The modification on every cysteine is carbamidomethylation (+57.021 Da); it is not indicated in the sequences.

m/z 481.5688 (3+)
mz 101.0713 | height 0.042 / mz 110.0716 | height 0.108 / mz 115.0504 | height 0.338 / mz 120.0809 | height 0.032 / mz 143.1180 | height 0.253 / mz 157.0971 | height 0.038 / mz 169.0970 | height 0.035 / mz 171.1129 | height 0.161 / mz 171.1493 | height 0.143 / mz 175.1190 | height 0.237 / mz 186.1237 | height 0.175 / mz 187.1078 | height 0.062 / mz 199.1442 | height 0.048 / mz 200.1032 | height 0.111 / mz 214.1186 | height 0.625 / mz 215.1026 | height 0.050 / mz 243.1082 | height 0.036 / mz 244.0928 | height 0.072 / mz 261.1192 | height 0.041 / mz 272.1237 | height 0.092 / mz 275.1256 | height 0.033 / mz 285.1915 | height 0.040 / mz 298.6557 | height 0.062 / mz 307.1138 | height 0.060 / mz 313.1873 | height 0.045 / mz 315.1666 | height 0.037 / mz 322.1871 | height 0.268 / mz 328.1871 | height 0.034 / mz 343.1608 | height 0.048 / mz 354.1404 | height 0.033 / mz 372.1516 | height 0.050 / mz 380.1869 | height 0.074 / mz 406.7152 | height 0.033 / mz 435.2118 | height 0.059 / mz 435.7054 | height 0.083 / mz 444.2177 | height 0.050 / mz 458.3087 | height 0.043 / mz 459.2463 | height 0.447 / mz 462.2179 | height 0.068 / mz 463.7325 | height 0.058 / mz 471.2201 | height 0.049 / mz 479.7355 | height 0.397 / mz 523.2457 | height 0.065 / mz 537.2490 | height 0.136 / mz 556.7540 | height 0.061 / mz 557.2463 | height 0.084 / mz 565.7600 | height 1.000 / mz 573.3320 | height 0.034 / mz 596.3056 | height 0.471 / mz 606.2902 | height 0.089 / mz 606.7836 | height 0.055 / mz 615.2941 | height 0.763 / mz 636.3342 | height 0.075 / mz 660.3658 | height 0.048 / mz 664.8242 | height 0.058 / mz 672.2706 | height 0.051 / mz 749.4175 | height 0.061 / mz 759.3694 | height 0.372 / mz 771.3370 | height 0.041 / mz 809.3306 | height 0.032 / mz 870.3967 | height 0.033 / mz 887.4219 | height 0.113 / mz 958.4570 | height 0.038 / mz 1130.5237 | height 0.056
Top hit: (carb)-AVVGDAQYHHFR, 99%
Modifications: carbamylation on the N-terminus
Elemental formula: C64H91N21O18
Calculated mass: 1441.6851 Da
Mass error: -0.4 ppm
Backbone bonds with an ion: 11 of 11
Protein: Galectin-7 (LGALS7, P47929)
Precursor neutral mass: 1441.685 Da
Order not fixed by the main ion series: none
Interpreted peaks: 175.1190 y1, 322.1871 y2, 459.2463 y3, 596.3056 y4, 298.6557 y4^2, 759.3694 y5, 380.1869 y5^2, 887.4219 y6, 444.2177 y6^2, 958.4570 y7, 479.7355 y7^2, 537.2490 y8^2, 565.7600 y9^2, 615.2941 y10^2, 664.8242 y11^2, 115.0504 b1, 214.1186 b2, 313.1873 b3, 870.3967 y6-17, 435.7054 y6-17^2, 471.2201 y7-17^2, 556.7540 y9-18^2, 557.2463 y9-17^2, 606.2902 y10-18^2, 606.7836 y10-17^2, 186.1237 a2, 285.1915 a3, 157.0971 int(VG), 171.1493 int(VV-28), 199.1442 int(VV), 200.1032 int(AQ), 244.0928 int(GDA), 272.1237 int(VGD), 275.1256 int(HH), 343.1608 int(VGDA), 372.1516 int(GDAQ), 101.0713 immonium Q, 110.0716 immonium H, 120.0809 immonium F

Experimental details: Species of origin: Homo sapiens. Protein digestion was performed with trypsin. Method used for fragmentation: HCD.